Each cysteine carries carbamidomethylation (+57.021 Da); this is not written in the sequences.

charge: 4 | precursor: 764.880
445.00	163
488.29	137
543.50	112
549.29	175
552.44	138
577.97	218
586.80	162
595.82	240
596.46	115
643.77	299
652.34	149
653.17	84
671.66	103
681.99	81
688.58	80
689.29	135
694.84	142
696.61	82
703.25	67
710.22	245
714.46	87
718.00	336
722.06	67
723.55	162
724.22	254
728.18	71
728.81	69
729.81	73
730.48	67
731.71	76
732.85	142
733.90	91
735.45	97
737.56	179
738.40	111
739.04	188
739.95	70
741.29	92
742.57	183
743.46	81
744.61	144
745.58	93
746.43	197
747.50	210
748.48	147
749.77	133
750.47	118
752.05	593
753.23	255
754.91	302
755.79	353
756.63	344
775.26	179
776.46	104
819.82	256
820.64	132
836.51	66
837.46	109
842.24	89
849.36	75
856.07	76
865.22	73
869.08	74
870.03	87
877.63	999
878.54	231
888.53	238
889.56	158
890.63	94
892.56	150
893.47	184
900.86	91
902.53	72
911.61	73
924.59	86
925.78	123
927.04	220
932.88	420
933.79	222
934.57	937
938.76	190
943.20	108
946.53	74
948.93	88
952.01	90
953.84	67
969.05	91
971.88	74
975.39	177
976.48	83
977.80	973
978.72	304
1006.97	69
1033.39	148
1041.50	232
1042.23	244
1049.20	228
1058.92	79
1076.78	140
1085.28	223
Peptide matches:
1) SGYKIPELSQSLDYIQVM[Oxidation]TYDLHDPK: 99%
Modifications: oxidation on M18; Chemical formula: C137H210N32O45S; Matched intensity: 20%; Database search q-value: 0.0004; Observed mass: 3055.491 Da
Assignments: 549.29: b_5 | 724.22: y_6 | 775.26: b_7 | 776.46: b_7 isotope | 877.63: y_14^2+ | 888.53: b_8 | 889.56: b_8 isotope | 975.39: b_9 | 976.48: b_9 isotope | 977.80: y_16^2+ | 1041.50: y_17^2+

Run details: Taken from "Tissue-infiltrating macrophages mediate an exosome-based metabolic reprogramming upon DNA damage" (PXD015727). Source species: Mus musculus. Recorded for this sample: run type: fraction series; material: bone marrow-derived macrophage conditioned medium; medium: serum-free medium; time: 24 hours culture; extract: SDS-PAGE gel slices, in-gel trypsin digest. Enzyme: trypsin. Measured on LTQ Orbitrap. Expect fragment mass errors of up to 0.5 m/z.